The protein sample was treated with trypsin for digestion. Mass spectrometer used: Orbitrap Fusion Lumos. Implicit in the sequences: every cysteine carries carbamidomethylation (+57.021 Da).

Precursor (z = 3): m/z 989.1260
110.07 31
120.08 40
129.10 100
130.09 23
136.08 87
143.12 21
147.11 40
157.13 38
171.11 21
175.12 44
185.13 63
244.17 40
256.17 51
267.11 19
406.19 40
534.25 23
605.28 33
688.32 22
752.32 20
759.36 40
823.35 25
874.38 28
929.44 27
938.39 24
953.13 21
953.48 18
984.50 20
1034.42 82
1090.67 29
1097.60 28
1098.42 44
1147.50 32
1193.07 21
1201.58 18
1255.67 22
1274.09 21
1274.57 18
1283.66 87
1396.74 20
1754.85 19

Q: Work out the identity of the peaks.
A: 143.12 int AV-CO | 157.13 a2 | 171.11 int AV | 175.12 y1 | 185.13 b2 | 256.17 b3 | 406.19 y3 | 534.25 y4 | 605.28 y5 | 688.32 y6-CH4SO | 752.32 y6 | 759.36 y7-CH4SO | 823.35 y7 | 874.38 y8-CH4SO | 938.39 y8 | 984.50 b9 | 1034.42 y9-CH4SO | 1097.60 b10 | 1098.42 y9 | 1147.50 y10-CH4SO | 1255.67 a12 | 1283.66 b12 | 1396.74 b13 | 1754.85 b16

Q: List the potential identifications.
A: LAAVETNRELGEINDEICDAM[Oxidation]AQACR (prob. 90%)

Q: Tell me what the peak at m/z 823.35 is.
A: The peak at m/z 823.35 is the ion y7, which here means the last 7 residues (AMAQACR), charge 1+.

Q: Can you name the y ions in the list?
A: y1, y3, y4, y5, y6, y7, y8 and y9.

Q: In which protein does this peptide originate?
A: Aspartate ammonia-lyase (aspA, A0A2M8TN92), residues 61 to 86; number of other genes with the same peptide: 2.

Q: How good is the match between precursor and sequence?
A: Using the theoretical m/z of 989.1198, one obtains an error of +6.3 ppm.